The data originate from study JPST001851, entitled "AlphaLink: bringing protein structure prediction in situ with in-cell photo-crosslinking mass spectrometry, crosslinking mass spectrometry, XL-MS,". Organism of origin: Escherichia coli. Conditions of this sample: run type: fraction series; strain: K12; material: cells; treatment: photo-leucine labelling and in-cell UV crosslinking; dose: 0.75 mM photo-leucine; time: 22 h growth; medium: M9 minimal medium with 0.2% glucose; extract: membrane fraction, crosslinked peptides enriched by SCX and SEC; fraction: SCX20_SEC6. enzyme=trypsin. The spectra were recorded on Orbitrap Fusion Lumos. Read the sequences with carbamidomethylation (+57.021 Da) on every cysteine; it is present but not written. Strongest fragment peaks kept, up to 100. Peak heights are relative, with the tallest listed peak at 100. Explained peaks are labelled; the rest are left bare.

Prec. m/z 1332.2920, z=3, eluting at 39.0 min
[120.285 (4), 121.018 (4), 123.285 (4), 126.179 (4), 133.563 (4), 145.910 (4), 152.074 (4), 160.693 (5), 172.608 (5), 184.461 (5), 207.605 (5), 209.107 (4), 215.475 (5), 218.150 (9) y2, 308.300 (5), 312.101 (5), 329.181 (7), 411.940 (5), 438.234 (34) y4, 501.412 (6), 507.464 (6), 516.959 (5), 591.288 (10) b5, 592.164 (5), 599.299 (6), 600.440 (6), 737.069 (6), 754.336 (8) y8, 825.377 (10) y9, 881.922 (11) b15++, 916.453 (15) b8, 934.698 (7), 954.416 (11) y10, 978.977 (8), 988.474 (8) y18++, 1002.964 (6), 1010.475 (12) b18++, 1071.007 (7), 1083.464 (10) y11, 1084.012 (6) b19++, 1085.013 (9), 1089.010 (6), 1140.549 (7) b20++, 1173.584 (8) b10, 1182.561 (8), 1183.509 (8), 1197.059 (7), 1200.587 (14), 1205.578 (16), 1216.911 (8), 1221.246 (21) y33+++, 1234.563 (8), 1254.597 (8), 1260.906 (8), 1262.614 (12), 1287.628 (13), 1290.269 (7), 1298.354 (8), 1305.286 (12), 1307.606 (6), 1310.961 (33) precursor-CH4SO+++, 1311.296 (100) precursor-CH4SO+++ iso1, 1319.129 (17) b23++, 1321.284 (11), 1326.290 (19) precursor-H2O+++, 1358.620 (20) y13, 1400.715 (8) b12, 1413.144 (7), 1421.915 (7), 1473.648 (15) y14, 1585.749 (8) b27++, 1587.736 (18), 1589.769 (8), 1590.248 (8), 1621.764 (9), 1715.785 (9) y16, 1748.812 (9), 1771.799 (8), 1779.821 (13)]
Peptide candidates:
1. AFDTRPEVKEQVQSM[Oxidation]GAEFLELDFKEEAGSGDGYAK, 90%
Precursor error: -0.9 ppm; Source protein: NAD(P) transhydrogenase subunit alpha (pntA, P07001); Neutral mass: 3993.854 Da